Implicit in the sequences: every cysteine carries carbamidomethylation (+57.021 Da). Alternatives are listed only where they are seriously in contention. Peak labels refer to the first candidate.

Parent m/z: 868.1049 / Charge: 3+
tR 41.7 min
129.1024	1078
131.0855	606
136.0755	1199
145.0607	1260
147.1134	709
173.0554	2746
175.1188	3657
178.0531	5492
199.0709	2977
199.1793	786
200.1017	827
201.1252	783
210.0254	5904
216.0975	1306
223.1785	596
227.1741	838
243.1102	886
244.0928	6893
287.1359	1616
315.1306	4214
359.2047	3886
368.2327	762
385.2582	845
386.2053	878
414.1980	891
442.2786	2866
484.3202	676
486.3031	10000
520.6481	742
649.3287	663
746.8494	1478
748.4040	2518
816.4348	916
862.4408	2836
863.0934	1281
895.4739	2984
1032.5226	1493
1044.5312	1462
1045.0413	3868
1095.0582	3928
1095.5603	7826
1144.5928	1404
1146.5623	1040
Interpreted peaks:
y4	486.30
y19 2+ isotope	1095.56
b3	244.09
b4	315.13
y19 2+	1095.06
y1	175.12
y7	895.47
p-NH3 3+	862.44
b2	173.06
y6	748.40
a4	287.14
y8	1032.52
y18 2+	1044.53
y20 2+	1144.59
a3	216.10
a2	145.06
y9	1146.56
b5	414.20
a5	386.21
y3	385.26
int. GAA	200.10
int. VT	201.13
y3-NH3	368.23
Peptide: N[+0.9840]GAAVTGVTDRNTVVNHFFDTPIR
Probability: 95%
Calculated monoisotopic mass: 2601.2936 Da
Error: -0.3 ppm
Share of listed intensity explained: 62%
Source protein: Discoidin-1 subunit A (dscA-1, P02886)
Protein positions: 105-128
Organism: Dictyostelium discoideum
Neutral mass: 2601.293 Da

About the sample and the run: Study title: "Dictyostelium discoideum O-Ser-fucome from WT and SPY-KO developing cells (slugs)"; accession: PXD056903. organism=Dictyostelium discoideum. Sample details: strain: AX3; genotype: wild type; treatment: immunoprecipitation with anti-O-Ser-fucose antibody; extract: anti-FOS immunoprecipitate. The enzyme used for digestion was trypsin. Acquisition details: instrument Q Exactive Plus, fragmentation HCD.